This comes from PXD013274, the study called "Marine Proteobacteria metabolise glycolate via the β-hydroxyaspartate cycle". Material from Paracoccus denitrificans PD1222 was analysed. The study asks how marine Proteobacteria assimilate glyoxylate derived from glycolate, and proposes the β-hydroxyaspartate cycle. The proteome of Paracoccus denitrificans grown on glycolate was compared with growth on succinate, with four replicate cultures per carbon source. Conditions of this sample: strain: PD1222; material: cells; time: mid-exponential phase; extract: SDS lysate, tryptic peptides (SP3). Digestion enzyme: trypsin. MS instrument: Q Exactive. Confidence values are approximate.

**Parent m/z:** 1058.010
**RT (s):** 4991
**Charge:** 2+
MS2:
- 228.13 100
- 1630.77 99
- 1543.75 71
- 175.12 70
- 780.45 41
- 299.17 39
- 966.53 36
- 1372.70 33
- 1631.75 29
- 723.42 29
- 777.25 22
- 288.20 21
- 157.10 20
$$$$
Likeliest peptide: GVAAWSGDSGNFWGHNAIIR
Posterior probability: 99%
Explained intensity: 86%; Bonds covered: 10 of 19; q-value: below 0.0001; Protein: Glucans biosynthesis glucosyltransferase H (Pden_1315, A1B1M6); Order not fixed by the main ion series: G1-V2, G7-F12, H15-I18
Peaks accounted for: b3 (228.13) | y15 (1630.77) | y14 (1543.75) | y1 (175.12) | y7 (780.45) | b4 (299.17) | y8 (966.53) | y6 (723.42) | y2 (288.20) | b2 (157.10)